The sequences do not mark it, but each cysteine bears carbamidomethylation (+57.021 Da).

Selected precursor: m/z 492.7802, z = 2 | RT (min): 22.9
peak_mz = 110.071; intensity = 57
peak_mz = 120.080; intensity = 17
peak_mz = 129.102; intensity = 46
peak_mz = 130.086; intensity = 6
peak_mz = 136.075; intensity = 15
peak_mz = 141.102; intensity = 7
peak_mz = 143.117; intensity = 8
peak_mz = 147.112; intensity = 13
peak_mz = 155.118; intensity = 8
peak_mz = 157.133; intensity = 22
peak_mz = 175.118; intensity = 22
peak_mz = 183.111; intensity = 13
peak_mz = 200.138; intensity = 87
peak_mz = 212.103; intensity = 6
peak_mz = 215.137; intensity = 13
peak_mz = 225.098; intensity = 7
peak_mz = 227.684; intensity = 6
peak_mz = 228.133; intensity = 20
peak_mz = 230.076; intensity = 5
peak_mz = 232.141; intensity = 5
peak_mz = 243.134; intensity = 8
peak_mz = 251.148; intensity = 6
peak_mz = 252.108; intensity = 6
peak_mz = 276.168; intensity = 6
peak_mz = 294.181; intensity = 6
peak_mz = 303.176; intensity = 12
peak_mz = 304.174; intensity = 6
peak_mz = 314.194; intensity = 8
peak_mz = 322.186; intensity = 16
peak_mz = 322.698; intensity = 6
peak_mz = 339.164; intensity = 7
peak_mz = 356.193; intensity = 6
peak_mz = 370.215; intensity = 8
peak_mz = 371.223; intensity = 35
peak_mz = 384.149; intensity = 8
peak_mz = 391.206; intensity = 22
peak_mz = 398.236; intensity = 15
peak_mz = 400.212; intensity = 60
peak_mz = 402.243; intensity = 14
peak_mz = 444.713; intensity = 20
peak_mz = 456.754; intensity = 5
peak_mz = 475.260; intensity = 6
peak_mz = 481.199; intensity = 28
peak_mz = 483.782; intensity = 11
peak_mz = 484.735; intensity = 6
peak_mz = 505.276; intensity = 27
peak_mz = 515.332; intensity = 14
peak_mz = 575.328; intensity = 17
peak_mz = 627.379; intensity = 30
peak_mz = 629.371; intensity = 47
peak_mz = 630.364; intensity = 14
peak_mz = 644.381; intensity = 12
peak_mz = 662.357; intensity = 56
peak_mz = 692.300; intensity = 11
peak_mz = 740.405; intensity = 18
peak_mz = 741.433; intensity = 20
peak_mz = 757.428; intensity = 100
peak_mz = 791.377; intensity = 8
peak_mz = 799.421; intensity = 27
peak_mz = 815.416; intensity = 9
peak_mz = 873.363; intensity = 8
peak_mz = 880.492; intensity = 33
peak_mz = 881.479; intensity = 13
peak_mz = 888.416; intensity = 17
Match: NIQNLVQR
Reliability: confident
Calculated monoisotopic mass: 983.5512 Da
Backbone bonds with an ion: 6 of 7
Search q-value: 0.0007
Precursor neutral mass: 983.546 Da
Residues the ladder does not order: N1-I2
Peak annotations: {"175.118": "y1", "200.138": "a2", "228.133": "b2", "303.176": "y2", "339.164": "b3-17", "356.193": "b3", "402.243": "y3", "515.332": "y4", "629.371": "y5", "740.405": "y6-17", "757.428": "y6"}
Likely co-fragmented peptide: AIHSWLTR (2+, m/z 492.27): y2 276.168, b3 322.186, y4 575.328, y5 662.357, y6 799.421

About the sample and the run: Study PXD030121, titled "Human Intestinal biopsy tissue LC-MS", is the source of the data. The sample derives from Homo sapiens. The sample: material: colon biopsy tissue; clinical group: severe ulcerative colitis; treatment: none (no infliximab history). Proteins were proteolysed with trypsin. Measured on Orbitrap Exploris 480 (HCD).